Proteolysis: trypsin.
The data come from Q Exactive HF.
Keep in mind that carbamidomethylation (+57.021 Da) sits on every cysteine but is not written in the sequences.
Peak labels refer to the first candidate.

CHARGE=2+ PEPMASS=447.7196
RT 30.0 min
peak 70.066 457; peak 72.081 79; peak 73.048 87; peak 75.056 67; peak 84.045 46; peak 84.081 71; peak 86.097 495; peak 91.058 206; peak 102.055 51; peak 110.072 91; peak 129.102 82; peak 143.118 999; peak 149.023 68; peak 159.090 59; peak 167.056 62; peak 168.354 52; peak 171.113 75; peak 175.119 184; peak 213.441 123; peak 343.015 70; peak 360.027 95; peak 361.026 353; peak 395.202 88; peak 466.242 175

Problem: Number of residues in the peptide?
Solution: Residue count: 8.

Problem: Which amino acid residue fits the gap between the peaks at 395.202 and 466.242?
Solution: The gap comes to 71.040. The residue that fits is alanine (A), residue mass 71.037.

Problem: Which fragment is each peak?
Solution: [(84.045, "imm. E-H2O"), (86.097, "imm. L/I"), (102.055, "imm. E"), (143.118, "a2"), (171.113, "b2"), (175.119, "y1"), (395.202, "y3"), (466.242, "y4")]

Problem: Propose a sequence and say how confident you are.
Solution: GIEEAGYR (strong)